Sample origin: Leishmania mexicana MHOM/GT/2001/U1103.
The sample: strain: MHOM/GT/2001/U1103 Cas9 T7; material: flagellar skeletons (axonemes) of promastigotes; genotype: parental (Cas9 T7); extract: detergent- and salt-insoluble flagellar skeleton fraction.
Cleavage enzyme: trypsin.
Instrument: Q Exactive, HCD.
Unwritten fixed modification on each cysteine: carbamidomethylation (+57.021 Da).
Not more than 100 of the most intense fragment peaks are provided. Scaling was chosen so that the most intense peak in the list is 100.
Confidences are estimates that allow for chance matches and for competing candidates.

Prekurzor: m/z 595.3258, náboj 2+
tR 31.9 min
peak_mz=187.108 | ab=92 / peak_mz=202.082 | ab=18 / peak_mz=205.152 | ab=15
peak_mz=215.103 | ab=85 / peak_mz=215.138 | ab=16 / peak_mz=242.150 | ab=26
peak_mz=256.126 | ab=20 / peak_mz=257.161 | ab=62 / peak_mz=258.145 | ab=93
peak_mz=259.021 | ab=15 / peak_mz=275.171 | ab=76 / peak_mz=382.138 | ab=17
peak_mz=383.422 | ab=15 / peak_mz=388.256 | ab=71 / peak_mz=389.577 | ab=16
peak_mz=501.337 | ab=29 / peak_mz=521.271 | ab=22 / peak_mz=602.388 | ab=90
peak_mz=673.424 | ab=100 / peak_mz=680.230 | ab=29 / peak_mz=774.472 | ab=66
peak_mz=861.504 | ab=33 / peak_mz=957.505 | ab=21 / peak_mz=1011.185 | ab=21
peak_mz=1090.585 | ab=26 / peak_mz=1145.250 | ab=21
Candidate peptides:
- VDNSTATLLQK, probability 0.99
Modifications: none
Calculated mass: 1188.6350 Da
Share of listed intensity explained: 78%
Bonds covered: 8 of 10
Precursor neutral mass: 1188.637 Da
Order taken from the database: V1-D2, Q10-K11
Peak labels:
| m/z | ion |
|---|---|
| 275.171 | y2 |
| 388.256 | y3 |
| 501.337 | y4 |
| 602.388 | y5 |
| 673.424 | y6 |
| 774.472 | y7 |
| 861.504 | y8 |
| 215.103 | b2 |
| 257.161 | y2-18 |
| 258.145 | y2-17 |
| 187.108 | a2 |
| 202.082 | int(NS) |
| 215.138 | int(TL) |
| 242.150 | int(LQ) |